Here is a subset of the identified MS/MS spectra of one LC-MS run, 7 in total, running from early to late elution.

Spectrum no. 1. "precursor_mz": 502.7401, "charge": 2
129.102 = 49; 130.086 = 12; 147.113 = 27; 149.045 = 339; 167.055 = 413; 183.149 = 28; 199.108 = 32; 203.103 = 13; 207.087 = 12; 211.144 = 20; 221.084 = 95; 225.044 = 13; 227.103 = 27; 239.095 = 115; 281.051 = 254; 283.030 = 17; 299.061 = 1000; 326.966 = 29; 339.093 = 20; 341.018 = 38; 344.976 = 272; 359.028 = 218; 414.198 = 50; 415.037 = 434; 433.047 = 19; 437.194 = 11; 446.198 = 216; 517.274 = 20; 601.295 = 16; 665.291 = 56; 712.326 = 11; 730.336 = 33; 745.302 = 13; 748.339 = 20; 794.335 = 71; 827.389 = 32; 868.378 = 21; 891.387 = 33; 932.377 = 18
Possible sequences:
  LPEGEM(+15.99)GQK (0.90)
Calculated monoisotopic mass: 1003.4644 Da
Intensity explained: 16%
Peaks accounted for: 147.11: y1, 665.29: y6, 794.34: y7, 891.39: y8, 446.20: y8++, 211.14: b2, 129.10: y1-H2O, 130.09: y1-NH3, 601.30: y6-CH4SO, 730.34: y7-CH4SO, 827.39: y8-CH4SO, 414.20: y8-CH4SO++, 437.19: y8-H2O++, 183.15: a2

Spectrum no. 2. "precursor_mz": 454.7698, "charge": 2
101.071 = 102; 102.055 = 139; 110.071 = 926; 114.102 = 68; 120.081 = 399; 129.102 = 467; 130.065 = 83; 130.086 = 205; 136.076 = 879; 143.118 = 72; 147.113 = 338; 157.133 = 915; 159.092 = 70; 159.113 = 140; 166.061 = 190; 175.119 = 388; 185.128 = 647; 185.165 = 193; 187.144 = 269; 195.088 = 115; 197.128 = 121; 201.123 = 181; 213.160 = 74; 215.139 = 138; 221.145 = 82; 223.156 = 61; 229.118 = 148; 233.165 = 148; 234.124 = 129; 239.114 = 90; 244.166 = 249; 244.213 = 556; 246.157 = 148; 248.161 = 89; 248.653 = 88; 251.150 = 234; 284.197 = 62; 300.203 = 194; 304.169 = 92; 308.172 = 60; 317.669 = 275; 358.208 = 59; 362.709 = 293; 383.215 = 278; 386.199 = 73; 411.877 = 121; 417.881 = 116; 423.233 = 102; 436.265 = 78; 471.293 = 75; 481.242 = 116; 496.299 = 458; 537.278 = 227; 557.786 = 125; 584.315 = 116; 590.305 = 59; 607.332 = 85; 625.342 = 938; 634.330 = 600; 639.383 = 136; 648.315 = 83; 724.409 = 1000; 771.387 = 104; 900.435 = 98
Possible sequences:
  ALVELHAR (0.99)
Calculated monoisotopic mass: 907.5240 Da
Intensity explained: 47%
Peaks accounted for: 175.12: y1, 246.16: y2, 383.22: y3, 496.30: y4, 248.65: y4++, 625.34: y5, 724.41: y6, 362.71: y6++, 185.13: b2, 284.20: b3, 607.33: y5-H2O, 304.17: y5-H2O++, 157.13: a2, 185.17: int LV-CO, 201.12: int VE-CO, 213.16: int LV, 229.12: int VE, 102.06: E immonium, 110.07: H immonium
Probably mixed in: IHTIEHPNFTR/3 at m/z 455.57, with 251.15: b2, 423.23: y3, 537.28: y4, 634.33: y5, 771.39: y6, 900.44: y7

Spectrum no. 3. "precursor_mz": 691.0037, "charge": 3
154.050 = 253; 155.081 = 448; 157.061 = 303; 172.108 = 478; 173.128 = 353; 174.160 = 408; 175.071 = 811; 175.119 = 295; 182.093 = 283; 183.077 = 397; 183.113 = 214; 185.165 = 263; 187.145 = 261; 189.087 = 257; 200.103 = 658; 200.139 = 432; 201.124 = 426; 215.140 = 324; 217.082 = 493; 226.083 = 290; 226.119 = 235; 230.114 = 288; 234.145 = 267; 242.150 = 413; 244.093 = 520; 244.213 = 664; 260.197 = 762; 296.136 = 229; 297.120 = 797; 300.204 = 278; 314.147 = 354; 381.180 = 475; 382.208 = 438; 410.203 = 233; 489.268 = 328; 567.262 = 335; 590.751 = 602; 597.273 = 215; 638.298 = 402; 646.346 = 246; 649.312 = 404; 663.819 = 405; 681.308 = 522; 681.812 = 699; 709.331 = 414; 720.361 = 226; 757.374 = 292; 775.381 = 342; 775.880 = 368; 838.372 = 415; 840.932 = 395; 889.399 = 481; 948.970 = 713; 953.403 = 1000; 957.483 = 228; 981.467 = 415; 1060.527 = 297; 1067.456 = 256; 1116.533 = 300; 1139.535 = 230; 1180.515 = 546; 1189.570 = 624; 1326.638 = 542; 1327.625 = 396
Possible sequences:
  SSSEIQIHEETNNINDIK (0.90)
Calculated monoisotopic mass: 2069.9865 Da
Intensity explained: 25%
Peaks accounted for: 260.20: y2, 489.27: y4, 1060.53: y9, 1189.57: y10, 1326.64: y11, 663.82: y11++, 720.36: y12++, 840.93: y14++, 948.97: y16++, 175.07: b2, 775.38: y13-H2O++, 775.88: y13-NH3++, 157.06: b2-H2O, 244.09: b3-H2O
Probably mixed in: QANIDEAAWM(+15.99)SK/2 at m/z 690.32, with 200.10: b2, 234.15: y2, 314.15: b3, 381.18: y3, 567.26: y4, 638.30: y5, 709.33: y6, 838.37: y7, 953.40: y8

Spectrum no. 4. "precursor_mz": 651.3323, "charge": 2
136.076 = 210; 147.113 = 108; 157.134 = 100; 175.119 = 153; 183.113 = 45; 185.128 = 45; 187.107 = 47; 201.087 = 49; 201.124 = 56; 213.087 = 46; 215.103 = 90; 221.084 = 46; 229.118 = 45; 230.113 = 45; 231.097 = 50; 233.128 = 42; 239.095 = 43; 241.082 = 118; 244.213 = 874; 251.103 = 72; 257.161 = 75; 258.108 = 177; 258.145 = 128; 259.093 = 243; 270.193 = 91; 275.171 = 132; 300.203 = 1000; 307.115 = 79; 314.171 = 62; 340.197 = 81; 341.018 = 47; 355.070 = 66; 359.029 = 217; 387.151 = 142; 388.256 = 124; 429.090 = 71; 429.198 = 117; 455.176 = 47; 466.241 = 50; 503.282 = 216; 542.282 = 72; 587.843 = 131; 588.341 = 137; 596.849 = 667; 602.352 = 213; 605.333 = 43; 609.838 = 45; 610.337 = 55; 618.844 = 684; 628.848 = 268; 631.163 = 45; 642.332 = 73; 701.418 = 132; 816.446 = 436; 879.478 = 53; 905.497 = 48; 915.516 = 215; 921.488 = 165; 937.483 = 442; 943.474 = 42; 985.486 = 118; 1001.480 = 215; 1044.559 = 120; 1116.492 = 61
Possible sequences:
  GAEEVDVVDIQK (0.99)
Calculated monoisotopic mass: 1300.6511 Da
Intensity explained: 25%
Peaks accounted for: 147.11: y1, 275.17: y2, 388.26: y3, 503.28: y4, 602.35: y5, 701.42: y6, 816.45: y7, 915.52: y8, 1044.56: y9, 258.11: b3, 387.15: b4, 257.16: y2-H2O, 258.15: y2-NH3, 230.11: a3, 642.33: p-H2O++, 314.17: int VDV, 429.20: int AEEV

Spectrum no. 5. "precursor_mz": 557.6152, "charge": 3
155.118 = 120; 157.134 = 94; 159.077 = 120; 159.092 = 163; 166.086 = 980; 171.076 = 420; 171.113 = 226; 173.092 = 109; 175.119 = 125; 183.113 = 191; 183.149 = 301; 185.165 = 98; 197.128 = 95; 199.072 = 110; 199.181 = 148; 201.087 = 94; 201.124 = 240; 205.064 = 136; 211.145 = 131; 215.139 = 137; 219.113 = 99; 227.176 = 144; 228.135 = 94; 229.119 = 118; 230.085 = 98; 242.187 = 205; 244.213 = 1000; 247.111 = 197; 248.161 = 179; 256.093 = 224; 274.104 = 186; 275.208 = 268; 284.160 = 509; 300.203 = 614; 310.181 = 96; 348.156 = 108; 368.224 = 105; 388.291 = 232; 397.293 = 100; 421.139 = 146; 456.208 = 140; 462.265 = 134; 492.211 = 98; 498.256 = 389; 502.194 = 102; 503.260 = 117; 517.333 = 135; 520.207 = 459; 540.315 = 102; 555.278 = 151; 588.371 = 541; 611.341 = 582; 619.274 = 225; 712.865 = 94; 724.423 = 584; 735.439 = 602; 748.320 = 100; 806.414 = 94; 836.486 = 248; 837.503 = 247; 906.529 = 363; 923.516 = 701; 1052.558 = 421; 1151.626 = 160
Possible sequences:
  VM(+15.99)GSEVESTFAELKK (0.99)
Calculated monoisotopic mass: 1669.8233 Da
Intensity explained: 39%
Peaks accounted for: 275.21: y2, 388.29: y3, 517.33: y4, 588.37: y5, 735.44: y6, 368.22: y6++, 836.49: y7, 923.52: y8, 462.27: y8++, 1052.56: y9, 1151.63: y10, 712.87: y13++, 247.11: b2, 520.21: b5, 619.27: b6, 748.32: b7, 183.11: b2-CH4SO, 456.21: b5-CH4SO, 502.19: b5-H2O, 555.28: b6-CH4SO, 219.11: a2, 492.21: a5, 256.09: int GSE-H2O, 274.10: int GSE, 348.16: int FAE, 421.14: int M(+15.99)GSE

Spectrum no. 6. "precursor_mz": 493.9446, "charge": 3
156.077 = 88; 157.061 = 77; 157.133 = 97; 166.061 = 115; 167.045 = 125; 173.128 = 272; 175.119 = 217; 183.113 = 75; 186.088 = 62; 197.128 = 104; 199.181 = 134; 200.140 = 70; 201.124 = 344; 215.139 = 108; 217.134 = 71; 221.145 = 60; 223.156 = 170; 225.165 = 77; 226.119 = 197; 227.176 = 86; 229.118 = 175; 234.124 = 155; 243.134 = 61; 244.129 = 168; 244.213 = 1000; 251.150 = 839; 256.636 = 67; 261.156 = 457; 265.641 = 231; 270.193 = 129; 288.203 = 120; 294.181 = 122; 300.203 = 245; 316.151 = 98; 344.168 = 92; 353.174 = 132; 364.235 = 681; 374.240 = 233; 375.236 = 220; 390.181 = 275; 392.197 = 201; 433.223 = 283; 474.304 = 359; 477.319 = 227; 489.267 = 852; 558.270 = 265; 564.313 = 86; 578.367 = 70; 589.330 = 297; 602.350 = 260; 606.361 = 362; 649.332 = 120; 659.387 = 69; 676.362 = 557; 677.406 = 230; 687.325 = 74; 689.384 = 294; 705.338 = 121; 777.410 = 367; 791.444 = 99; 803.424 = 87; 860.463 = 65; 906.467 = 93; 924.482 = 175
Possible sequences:
  LHILEANSLDLNK (0.99)
Calculated monoisotopic mass: 1478.8093 Da
Intensity explained: 37%
Peaks accounted for: 261.16: y2, 374.24: y3, 489.27: y4, 602.35: y5, 689.38: y6, 803.42: y7, 251.15: b2, 364.24: b3, 477.32: b4, 606.36: b5, 791.44: b7, 244.13: y2-NH3, 659.39: b6-H2O, 860.46: b8-H2O, 223.16: a2, 578.37: a5, 316.15: int SLD

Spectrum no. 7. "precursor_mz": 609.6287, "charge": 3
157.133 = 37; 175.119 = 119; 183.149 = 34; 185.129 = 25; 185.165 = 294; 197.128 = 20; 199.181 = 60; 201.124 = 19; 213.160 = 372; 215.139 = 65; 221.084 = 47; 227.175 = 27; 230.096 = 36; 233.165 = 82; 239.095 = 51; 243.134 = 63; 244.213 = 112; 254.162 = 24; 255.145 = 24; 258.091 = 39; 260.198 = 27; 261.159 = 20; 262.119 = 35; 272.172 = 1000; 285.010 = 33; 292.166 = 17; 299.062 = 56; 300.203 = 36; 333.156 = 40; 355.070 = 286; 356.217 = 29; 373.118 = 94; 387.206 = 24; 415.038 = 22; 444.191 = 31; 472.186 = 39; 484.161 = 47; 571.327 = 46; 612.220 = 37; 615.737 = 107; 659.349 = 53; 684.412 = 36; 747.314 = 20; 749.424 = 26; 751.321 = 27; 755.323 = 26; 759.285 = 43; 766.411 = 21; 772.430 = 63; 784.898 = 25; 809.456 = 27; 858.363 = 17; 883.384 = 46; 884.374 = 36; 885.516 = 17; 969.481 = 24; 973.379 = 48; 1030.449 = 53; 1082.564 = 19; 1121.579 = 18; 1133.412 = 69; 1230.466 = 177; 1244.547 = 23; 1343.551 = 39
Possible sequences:
  VLLPC(+57.02)DVFGAHC(+57.02)ADPR (0.99)
Calculated monoisotopic mass: 1825.8604 Da
Intensity explained: 52%
Peaks accounted for: 175.12: y1, 272.17: y2, 755.32: y6, 883.38: y8, 1030.45: y9, 1244.55: y11, 751.32: y13++, 213.16: b2, 254.16: y2-H2O, 255.15: y2-NH3, 185.17: a2, 199.18: int LL-CO, 227.18: int LL, 230.10: int PC(+57.02)-CO, 258.09: int PC(+57.02), 373.12: int PC(+57.02)D, 472.19: int PC(+57.02)DV, 484.16: int HC(+57.02)AD

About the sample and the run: Sample source (organism): Entamoeba histolytica HM-1:IMSS. Conditions of this sample: strain: HM-1:IMSS; material: trophozoites; genotype: HA-EhRacM overexpression; treatment: DSP crosslinking; medium: BIS medium; extract: anti-HA co-immunoprecipitation eluate. Protein digestion was performed with trypsin. Acquired on Orbitrap Fusion Lumos.